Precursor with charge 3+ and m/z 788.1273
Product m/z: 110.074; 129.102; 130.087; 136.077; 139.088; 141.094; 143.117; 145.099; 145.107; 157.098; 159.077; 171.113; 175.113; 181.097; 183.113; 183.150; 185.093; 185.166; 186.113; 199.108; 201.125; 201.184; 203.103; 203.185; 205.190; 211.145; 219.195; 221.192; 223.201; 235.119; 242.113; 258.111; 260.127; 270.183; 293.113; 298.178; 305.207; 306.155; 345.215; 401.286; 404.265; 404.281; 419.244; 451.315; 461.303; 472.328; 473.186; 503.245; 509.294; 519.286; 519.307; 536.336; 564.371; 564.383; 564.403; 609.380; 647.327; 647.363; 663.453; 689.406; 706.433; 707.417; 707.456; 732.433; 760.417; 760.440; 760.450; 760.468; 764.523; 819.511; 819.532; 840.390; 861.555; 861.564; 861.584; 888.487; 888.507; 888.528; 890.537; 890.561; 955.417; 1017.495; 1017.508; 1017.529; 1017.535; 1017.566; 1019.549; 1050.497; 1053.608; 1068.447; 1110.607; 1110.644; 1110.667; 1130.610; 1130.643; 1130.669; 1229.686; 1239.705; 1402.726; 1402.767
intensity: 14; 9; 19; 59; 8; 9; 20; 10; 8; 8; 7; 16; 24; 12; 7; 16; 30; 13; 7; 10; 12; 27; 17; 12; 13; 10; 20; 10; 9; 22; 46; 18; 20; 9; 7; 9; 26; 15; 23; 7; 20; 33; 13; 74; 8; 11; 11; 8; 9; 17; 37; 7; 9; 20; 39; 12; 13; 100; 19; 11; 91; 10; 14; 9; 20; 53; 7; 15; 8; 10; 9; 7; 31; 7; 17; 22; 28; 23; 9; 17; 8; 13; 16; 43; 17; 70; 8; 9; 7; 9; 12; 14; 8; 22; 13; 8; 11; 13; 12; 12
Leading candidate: (itraq8)-VDQIQEIVTGNPTVIK(itraq8)
Est. probability: 0.99
Other possibilities: nothing close
Mods: an iTRAQ 8-plex tag on the N-terminus and an iTRAQ 8-plex tag on K16
Calculated monoisotopic mass: 2361.3729 Da
Explained intensity: 24%
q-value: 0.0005
From protein: IQ motif containing GTPase activating protein 1 (IQGAP1, A0ABI7Y4J9)
Position in protein: 1038-1053
Species: Felis catus
Neutral mass: 2361.360 Da
Order not shown by the fragments: T9-N11, T13-V14
Peak annotations:
451.32: y1
564.40: y2
764.52: y4
861.56: y5
404.28: b1
519.31: b2
647.36: b3
760.45: b4
888.51: b5
1017.57: b6
1130.64: b7
1229.69: b8
298.18: int PTV

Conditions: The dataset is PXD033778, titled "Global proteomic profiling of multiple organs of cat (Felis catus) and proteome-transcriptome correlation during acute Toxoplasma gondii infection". The sample analysed here came from Felis catus. Experimental condition: time: 7 days post-infection. Proteins were proteolysed with trypsin. These spectra were measured on TripleTOF 5600.